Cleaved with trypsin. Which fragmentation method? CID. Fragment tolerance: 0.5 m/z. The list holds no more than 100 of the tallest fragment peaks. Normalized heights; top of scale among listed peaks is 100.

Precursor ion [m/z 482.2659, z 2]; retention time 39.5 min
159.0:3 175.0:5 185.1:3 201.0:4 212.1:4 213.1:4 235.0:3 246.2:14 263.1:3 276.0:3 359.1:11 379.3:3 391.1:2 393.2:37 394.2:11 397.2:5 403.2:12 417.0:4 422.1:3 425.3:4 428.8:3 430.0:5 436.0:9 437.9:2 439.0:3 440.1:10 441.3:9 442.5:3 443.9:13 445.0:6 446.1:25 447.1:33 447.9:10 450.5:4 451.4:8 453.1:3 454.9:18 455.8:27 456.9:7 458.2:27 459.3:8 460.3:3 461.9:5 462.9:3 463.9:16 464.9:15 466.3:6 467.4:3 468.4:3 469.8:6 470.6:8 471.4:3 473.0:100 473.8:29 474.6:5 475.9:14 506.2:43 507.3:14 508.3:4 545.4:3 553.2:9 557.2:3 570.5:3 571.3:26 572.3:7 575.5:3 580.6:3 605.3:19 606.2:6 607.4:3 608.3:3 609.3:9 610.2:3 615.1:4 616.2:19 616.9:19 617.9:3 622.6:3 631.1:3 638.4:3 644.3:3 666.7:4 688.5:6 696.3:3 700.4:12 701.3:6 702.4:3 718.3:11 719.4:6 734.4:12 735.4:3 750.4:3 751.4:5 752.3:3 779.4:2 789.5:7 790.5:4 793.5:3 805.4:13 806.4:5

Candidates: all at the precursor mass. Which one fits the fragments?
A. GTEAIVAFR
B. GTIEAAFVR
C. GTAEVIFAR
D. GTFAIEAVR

C, which is GTAEVIFAR.

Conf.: confident, 99%
Identified fragments: precursor-H2O^2 at 473.0, y4 at 506.2, y3 at 393.2, b5 at 458.2, b6 at 571.3, y5 at 605.3, y4+i at 507.3, y2 at 246.2, y7 at 805.4, y6 at 734.4, y7^2 at 403.2, b7-H2O at 700.4, b4 at 359.1, y3+i at 394.2, b7 at 718.3, b5-H2O at 440.1, b6-H2O at 553.2, b5+i at 459.3, b6+i at 572.3, b8 at 789.5, y5+i at 606.2, b7-H2O+i at 701.3, b7+i at 719.4, y7+i at 806.4, y1 at 175.0, b3-H2O at 212.1, b8+i at 790.5, y6+i at 735.4, b2 at 159.0